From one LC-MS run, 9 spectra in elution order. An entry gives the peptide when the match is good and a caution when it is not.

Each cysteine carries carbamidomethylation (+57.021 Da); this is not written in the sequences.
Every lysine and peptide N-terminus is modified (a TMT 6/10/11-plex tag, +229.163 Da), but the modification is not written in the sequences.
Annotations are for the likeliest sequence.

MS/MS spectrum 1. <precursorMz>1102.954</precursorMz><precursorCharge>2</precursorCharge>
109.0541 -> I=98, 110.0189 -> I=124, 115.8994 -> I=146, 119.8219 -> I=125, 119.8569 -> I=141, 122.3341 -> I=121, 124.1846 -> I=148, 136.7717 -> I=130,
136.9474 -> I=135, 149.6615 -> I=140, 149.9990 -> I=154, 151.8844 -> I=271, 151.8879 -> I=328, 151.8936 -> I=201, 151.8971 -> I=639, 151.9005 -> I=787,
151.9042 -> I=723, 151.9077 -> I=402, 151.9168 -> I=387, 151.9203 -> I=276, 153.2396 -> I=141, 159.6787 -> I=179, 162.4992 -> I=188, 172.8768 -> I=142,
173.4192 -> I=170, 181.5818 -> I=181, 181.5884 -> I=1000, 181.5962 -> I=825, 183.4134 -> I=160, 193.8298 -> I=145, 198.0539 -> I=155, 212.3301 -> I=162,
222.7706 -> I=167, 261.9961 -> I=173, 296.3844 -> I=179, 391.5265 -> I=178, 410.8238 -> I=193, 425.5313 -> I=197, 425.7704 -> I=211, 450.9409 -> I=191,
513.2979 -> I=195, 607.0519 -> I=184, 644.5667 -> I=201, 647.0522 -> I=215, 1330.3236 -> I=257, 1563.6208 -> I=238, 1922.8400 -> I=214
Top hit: none found
Neutral mass: 2203.893 Da

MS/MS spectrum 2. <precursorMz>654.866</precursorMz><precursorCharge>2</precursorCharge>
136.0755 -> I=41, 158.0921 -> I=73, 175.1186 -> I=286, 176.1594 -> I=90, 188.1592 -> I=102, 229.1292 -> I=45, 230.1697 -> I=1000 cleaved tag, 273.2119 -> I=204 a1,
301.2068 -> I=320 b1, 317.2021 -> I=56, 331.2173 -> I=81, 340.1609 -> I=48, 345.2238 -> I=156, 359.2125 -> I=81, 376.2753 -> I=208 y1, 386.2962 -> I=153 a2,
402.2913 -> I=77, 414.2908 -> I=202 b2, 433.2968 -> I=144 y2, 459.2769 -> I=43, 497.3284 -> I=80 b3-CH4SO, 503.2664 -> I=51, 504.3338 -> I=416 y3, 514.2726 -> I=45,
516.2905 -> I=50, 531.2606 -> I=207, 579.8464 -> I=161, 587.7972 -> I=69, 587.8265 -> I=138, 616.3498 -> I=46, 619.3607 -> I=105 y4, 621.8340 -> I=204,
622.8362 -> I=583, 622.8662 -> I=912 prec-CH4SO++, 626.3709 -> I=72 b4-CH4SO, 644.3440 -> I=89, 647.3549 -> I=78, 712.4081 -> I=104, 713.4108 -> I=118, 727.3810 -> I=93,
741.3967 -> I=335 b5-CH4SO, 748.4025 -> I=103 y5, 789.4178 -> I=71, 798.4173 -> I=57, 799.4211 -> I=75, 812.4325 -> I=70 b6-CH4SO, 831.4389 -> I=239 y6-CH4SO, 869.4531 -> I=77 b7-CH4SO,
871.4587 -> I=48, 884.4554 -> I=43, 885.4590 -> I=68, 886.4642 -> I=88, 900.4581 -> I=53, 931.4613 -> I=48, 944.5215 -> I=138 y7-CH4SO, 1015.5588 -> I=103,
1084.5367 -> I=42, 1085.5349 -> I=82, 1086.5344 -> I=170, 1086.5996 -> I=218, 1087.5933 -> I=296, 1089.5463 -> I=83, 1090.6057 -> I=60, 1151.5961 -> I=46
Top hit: ALM(ox)EDAGK, probability 95%
PTMs: oxidation on M3
Share of listed intensity explained: 50%
Neutral mass: 1307.717 Da
Order taken from the database: none

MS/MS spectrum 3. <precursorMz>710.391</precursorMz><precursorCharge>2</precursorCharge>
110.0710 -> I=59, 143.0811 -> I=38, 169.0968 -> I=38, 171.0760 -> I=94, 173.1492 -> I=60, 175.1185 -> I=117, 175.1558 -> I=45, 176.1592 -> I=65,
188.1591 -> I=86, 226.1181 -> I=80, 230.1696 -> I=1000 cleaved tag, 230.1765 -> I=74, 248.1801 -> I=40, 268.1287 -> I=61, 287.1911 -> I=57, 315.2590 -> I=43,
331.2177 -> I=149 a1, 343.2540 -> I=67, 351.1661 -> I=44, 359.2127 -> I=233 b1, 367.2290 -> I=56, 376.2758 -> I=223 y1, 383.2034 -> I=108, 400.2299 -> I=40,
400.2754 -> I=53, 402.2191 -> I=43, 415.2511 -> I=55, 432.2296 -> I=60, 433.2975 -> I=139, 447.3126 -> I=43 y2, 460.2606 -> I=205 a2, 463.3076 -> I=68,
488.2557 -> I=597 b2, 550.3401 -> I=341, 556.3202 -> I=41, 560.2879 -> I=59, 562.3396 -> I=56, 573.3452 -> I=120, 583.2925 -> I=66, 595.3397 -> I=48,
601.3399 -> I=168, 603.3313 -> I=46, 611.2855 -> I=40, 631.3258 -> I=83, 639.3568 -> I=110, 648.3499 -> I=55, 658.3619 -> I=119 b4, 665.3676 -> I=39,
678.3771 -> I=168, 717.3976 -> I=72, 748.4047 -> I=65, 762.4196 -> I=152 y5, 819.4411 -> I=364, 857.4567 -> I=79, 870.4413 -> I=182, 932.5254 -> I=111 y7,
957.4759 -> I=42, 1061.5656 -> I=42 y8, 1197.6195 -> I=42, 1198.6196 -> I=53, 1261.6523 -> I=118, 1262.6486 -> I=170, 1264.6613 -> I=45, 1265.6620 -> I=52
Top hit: EEVAEEGAK, probability 55%
Neutral mass: 1418.767 Da

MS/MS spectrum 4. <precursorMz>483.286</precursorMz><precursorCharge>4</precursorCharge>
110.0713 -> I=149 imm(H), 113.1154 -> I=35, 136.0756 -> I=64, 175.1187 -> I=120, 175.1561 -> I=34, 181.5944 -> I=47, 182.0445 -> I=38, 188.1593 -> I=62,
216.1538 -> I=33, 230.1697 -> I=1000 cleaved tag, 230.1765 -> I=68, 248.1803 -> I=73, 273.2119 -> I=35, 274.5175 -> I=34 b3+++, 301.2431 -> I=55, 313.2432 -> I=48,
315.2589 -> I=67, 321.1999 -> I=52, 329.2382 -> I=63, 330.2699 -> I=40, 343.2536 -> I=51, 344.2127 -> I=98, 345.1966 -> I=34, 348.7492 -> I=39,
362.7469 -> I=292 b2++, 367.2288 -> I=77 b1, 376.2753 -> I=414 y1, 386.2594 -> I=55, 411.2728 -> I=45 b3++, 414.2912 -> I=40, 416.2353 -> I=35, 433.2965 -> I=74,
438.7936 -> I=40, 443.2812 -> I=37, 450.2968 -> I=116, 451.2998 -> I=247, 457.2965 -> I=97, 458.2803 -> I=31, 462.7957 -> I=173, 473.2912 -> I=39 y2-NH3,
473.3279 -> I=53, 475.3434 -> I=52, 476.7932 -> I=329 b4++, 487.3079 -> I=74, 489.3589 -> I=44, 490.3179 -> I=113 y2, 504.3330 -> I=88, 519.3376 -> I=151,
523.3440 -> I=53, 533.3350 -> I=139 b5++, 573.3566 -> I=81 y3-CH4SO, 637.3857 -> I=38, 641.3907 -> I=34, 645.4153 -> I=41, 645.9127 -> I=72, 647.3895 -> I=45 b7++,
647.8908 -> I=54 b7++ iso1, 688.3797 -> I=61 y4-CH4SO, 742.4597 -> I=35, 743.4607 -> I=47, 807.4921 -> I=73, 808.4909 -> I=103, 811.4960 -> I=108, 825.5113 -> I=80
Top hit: HKPMLIDM(ox)NK, probability 95%
PTMs: oxidation on M8
Share of listed intensity explained: 47%
Neutral mass: 1929.115 Da
Order taken from the database: I6-D7

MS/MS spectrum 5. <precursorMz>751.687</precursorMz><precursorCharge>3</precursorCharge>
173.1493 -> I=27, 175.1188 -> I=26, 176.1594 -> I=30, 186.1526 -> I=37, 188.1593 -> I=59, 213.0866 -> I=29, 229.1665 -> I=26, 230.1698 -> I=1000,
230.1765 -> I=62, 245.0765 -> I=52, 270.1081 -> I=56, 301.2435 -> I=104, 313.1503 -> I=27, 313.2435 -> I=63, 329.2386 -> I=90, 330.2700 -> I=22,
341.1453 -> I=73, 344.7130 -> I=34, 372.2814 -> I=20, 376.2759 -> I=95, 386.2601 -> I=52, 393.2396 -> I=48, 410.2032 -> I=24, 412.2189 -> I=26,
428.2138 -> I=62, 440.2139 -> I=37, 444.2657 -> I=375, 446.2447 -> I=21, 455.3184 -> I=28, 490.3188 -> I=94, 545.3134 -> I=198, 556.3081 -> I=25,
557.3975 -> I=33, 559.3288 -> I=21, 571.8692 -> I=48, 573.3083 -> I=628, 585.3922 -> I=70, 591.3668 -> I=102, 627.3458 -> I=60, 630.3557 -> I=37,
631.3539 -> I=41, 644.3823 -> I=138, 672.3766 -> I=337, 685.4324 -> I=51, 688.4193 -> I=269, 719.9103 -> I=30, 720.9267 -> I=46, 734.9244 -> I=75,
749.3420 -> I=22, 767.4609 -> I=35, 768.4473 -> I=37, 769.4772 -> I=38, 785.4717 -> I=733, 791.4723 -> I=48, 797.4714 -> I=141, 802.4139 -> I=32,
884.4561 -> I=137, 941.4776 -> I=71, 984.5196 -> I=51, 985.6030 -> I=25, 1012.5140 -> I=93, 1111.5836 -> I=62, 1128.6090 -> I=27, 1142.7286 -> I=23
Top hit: no peptide assigned
Neutral mass: 2252.039 Da
Some peaks fit a peptide that may have been co-isolated: VDEVPDGAVKPPTNK/3 at m/z 751.77, with 376.28 y1, 444.27 b2, 490.32 y2, 573.31 b3, 591.37 y3, 672.38 b4, 688.42 y4, 785.47 y5, 884.46 b6, 941.48 b7, 1012.51 b8, 1111.58 b9, 1142.73 y6

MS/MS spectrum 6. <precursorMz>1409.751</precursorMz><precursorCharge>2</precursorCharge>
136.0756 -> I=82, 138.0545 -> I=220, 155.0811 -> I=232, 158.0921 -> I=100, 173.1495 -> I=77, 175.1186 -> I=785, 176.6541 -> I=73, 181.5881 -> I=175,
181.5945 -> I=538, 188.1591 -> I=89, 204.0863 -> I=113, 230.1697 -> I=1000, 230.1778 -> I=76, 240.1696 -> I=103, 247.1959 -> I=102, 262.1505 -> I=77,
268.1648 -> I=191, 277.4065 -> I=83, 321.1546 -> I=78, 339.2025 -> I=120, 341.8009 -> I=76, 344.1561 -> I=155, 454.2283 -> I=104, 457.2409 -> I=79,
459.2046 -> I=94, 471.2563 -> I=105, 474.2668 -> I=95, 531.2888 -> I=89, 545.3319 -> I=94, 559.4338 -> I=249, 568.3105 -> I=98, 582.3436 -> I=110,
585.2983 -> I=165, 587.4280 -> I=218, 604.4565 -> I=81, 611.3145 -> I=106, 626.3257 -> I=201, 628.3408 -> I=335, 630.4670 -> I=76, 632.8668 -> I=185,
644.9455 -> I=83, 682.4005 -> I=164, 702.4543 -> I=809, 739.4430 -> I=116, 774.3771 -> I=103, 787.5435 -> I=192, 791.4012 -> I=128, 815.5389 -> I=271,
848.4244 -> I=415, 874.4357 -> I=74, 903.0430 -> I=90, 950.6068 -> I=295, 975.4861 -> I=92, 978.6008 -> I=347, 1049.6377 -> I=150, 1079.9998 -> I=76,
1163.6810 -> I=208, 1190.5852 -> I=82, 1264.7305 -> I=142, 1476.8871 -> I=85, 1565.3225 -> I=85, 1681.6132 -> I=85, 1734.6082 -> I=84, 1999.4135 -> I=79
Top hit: none found
Neutral mass: 2817.487 Da

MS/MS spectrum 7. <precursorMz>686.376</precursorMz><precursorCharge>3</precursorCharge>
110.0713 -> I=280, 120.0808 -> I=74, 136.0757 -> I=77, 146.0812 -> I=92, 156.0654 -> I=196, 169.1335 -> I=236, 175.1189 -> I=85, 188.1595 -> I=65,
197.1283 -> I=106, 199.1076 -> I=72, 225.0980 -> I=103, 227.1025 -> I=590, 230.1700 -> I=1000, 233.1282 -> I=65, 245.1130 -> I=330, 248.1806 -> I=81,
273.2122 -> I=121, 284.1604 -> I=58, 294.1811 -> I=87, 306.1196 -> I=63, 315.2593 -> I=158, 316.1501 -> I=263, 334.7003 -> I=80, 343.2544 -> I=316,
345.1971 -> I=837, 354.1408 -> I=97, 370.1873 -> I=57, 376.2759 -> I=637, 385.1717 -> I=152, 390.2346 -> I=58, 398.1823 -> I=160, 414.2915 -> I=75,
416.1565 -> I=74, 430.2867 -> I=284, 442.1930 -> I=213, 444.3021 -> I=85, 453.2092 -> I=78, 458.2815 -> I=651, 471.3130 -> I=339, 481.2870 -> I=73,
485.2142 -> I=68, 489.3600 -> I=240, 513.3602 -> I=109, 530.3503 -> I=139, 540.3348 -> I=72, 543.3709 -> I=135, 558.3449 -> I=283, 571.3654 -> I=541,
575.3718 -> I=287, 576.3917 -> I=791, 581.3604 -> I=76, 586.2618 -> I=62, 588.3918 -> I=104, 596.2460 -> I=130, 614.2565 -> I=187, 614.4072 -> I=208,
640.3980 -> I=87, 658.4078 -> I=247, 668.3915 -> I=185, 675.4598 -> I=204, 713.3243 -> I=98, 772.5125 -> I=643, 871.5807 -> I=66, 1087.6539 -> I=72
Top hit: not identified
Neutral mass: 2056.106 Da

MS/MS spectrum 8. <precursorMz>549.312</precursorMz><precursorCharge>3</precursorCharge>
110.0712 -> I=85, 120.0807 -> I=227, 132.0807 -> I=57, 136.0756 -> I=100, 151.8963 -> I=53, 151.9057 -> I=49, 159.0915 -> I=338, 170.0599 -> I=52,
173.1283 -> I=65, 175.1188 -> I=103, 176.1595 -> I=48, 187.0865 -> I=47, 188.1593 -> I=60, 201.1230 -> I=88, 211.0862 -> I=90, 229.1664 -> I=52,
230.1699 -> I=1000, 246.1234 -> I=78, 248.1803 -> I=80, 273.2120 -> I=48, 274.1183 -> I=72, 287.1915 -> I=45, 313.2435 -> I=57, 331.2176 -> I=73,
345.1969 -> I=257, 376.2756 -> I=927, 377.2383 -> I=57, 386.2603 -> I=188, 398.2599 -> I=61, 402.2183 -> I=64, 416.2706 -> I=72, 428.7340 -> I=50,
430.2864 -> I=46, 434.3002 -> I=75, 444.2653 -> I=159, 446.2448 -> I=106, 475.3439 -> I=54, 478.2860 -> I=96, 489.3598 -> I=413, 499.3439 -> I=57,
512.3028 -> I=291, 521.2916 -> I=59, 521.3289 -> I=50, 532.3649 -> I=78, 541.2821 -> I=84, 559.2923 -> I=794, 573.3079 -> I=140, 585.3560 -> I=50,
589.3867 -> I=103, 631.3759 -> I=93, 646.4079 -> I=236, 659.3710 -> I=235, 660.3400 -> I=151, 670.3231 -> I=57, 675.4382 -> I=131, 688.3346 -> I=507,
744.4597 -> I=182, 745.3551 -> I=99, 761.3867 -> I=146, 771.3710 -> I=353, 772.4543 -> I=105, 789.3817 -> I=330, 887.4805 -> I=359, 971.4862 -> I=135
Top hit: unidentified
Neutral mass: 1644.914 Da

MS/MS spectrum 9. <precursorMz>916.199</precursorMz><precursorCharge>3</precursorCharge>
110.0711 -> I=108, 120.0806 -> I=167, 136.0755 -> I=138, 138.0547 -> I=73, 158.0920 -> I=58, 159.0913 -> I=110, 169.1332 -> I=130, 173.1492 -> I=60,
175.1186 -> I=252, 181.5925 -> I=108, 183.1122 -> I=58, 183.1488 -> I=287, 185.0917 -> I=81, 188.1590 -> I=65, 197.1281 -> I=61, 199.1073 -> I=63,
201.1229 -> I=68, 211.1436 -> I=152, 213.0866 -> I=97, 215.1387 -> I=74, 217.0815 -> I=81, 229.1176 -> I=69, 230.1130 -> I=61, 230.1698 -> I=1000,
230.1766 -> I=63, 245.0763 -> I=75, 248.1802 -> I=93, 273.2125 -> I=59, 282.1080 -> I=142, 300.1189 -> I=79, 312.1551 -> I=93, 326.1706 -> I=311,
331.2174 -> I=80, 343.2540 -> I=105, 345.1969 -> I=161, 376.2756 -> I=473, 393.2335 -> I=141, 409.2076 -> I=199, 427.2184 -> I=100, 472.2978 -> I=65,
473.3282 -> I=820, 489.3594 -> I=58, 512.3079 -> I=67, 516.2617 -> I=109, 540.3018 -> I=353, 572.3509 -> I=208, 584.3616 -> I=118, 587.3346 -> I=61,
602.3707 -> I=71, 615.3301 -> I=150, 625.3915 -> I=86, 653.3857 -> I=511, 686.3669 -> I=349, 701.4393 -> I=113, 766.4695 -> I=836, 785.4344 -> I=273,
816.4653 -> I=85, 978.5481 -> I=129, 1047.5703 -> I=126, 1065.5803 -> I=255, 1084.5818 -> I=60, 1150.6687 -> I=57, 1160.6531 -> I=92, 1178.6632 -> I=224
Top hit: no reliable match
Neutral mass: 2745.575 Da
Some peaks fit a peptide that may have been co-isolated: GDNVAVIGEIDEETDSALDLGNIR/3 at m/z 915.47, with 175.12 y1, 516.26 b3, 572.35 y5, 615.33 b4, 686.37 b5, 785.43 b6, 1084.58 b9

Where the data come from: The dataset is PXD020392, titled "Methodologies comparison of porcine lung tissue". Origin (species): Sus scrofa domesticus. Lung proteins extracted by boiling in SDS/NP-40 lysis buffer, BCA and in-gel quantitation, TMT 11-plex labelling, peptide fractionation, Orbitrap LC-MS with MS2, SPS-MS3 or RTS-MS3 acquisition. Sample details: material: lung tissue; tmt mix: control and hydrogen sulfide inhalation lung samples; fraction: fraction 4. The peptides come from proteins digested with trypsin. Recorded with HCD fragmentation (instrument: Orbitrap Fusion Lumos).